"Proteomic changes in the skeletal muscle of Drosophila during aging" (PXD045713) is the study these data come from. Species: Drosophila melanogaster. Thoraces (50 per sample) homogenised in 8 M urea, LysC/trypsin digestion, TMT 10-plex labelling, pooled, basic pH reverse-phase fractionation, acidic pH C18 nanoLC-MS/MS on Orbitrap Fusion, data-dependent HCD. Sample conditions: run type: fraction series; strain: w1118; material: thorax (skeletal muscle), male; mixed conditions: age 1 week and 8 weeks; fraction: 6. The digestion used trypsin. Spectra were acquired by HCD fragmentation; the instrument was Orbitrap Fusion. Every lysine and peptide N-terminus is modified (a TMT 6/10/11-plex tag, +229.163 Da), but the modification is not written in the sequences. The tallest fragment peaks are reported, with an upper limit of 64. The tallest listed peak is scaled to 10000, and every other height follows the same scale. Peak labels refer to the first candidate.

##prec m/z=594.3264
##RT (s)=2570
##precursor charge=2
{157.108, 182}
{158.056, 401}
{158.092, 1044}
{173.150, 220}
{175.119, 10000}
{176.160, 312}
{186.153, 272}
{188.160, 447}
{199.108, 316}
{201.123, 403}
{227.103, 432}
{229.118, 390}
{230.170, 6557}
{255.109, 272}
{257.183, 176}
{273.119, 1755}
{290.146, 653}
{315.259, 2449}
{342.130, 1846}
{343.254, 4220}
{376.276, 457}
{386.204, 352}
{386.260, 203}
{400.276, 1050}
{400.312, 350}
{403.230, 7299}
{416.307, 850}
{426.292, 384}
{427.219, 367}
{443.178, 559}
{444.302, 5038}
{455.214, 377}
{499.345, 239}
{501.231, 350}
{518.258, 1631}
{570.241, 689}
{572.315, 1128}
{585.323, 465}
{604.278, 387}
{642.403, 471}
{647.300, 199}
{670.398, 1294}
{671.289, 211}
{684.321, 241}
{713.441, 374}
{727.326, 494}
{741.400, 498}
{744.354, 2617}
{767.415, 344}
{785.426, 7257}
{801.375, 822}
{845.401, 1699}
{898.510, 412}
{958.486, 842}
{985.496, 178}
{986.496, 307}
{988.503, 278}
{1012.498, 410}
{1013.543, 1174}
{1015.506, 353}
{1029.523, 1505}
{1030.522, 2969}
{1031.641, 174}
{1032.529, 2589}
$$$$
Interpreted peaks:
* 175.12 = y1
* 290.15 = y2
* 403.23 = y3
* 518.26 = y4
* 647.30 = y5
* 744.35 = y6
* 845.40 = y7
* 343.25 = b1
* 444.30 = b2
* 670.40 = b4
* 785.43 = b5
* 898.51 = b6
* 1013.54 = b7
* 157.11 = y1-H2O
* 158.09 = y1-NH3
* 273.12 = y2-NH3
* 386.20 = y3-NH3
* 501.23 = y4-NH3
* 727.33 = y6-NH3
* 426.29 = b2-H2O
* 767.42 = b5-H2O
* 315.26 = a1
* 416.31 = a2
* 642.40 = a4
* 585.32 = p-H2O²⁺
* 199.11 = TP internal
* 201.12 = DI-CO internal
* 227.10 = PE internal
* 229.12 = DI internal
* 342.13 = PED internal
* 443.18 = TPED internal
* 455.21 = PEDI internal
* 570.24 = PEDID internal
* 230.17 = tag ion
Interpretation: LTPEDIDR (confidence 99%)
Elemental formula: C48[13C]4H87N12[15N]O18
Calculated monoisotopic mass: 1186.6397 Da
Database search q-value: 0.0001
Observed mass: 1186.638 Da
Order not fixed by the main ion series: none